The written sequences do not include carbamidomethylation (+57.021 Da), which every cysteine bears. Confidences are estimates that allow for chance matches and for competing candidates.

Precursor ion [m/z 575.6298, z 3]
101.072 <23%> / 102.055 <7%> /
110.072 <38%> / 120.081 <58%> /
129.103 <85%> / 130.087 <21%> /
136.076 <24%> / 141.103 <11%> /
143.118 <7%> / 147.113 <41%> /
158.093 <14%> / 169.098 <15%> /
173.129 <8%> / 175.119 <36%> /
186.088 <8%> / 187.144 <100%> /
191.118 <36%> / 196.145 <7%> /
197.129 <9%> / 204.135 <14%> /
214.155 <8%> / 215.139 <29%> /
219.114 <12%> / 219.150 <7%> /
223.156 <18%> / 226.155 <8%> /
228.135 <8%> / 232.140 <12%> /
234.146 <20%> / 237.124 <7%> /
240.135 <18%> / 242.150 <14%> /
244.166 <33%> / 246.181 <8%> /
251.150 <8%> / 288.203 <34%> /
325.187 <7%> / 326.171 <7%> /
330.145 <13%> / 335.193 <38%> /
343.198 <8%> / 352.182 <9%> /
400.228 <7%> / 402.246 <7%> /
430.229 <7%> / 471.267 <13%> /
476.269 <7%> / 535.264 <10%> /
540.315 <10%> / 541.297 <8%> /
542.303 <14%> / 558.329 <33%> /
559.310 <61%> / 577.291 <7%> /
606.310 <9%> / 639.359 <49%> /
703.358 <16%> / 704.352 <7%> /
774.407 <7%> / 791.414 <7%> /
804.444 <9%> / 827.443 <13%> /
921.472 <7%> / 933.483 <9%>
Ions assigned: 175.12: y1 | 535.26: y5 | 606.31: y6 | 703.36: y7 | 352.18: y7++ | 215.14: b2 | 343.20: b4 | 921.47: b10 | 158.09: y1-NH3 | 400.23: y4-CH4SO | 471.27: y5-CH4SO | 542.30: y6-CH4SO | 639.36: y7-CH4SO | 827.44: y9-CH4SO | 197.13: b2-H2O | 325.19: b4-H2O | 187.14: a2 | 186.09: internal-AGG | 240.14: internal-PAA | 242.15: internal-LAG | 136.08: imm(Y)
Hits:
* TLAGGAYTVSTPAAAAM(ox)R [0.90]
Modified residues: oxidation on M17
Calculated monoisotopic mass: 1723.8563 Da
Precursor mass error: +6.5 ppm
Share of listed intensity explained: 34%
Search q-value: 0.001
Protein: 60S ribosomal protein L43 (NCU07562, Q7S1Z1)
Location: 63-80
Species: Neurospora crassa
Residues the ladder does not order: T1-L2, A3-G4, G5-S10, A14-M17

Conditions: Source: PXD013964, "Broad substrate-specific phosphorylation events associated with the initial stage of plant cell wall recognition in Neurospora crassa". Organism: Neurospora crassa. Conditions of this sample: strain: FGSC 2489; genotype: wild type; medium: Vogel's salts, pre-grown on 2% sucrose; treatment: D-galacturonic acid + L-rhamnose; dose: 1 mM each; time: 2 minute. enzyme=trypsin. Instrument: Q Exactive.